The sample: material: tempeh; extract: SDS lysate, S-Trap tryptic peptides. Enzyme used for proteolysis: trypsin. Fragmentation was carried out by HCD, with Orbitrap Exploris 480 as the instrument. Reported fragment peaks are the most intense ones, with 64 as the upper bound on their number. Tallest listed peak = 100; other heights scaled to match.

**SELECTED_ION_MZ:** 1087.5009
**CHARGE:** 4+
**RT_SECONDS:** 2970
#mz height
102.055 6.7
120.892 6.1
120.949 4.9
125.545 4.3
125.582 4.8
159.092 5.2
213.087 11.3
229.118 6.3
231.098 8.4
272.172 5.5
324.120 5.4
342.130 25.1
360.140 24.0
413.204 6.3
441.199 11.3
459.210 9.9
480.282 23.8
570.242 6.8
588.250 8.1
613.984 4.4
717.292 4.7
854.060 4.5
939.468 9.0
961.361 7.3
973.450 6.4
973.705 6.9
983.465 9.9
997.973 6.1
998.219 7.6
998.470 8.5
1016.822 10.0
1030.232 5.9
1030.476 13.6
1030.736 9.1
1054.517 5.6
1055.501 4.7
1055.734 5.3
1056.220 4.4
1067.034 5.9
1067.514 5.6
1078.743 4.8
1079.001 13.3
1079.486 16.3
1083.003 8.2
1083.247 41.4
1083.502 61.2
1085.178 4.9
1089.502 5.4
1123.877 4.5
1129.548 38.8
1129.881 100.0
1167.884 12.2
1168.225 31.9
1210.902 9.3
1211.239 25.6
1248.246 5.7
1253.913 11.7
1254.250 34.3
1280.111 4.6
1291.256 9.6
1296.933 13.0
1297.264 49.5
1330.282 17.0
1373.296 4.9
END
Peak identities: 480.282 [y7²⁺] | 939.468 [y15²⁺] | 1067.514 [y17²⁺ +QQ] | 1280.111 [y20²⁺ +HQC[+57.0215]] | 983.465 [y23³⁺ +TC[+57.0215]K] | 1129.548 [y27³⁺] | 1167.884 [y28³⁺ +D] | 1210.902 [y29³⁺ +E] | 1253.913 [y30³⁺ +E] | 1296.933 [y31³⁺ +E] | 231.098 [b2 +ET] | 360.140 [b3 +E] | 459.210 [b4 +V] | 588.250 [b5 +E] | 717.292 [b6 +E] | 961.361 [b8 +ED] | 213.087 [b2-H2O] | 342.130 [b3-H2O] | 441.199 [b4-H2O] | 570.242 [b5-H2O] | 102.055 [a1] | 1083.003 [precursor-H2O⁴⁺] | 1083.247 [precursor-NH3⁴⁺] | 1083.502 [precursor-NH3⁴⁺ iso1] | 1129.881 [y27³⁺ iso1] | 1168.225 [y28³⁺ iso1] | 1211.239 [y29³⁺ iso1] | 1254.250 [y30³⁺ iso1] | 1297.264 [y31³⁺ iso1]
Suggested sequence: ETEVEEEDPELVTC[+57.0215]KHQC[+57.0215]QQPQQYTEGDKRVC[+57.0215]LQR [90%]
Mods: carbamidomethylation on C14, carbamidomethylation on C18 and carbamidomethylation on C32
Theoretical neutral mass: 4345.9638 Da
Share of listed intensity explained: 72%
Bond coverage: 12 of 34
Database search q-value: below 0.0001
Residues whose order the peaks leave open: E1-T2, P9-V12, T13-K15, H16-C18, P21-D28, K29-R35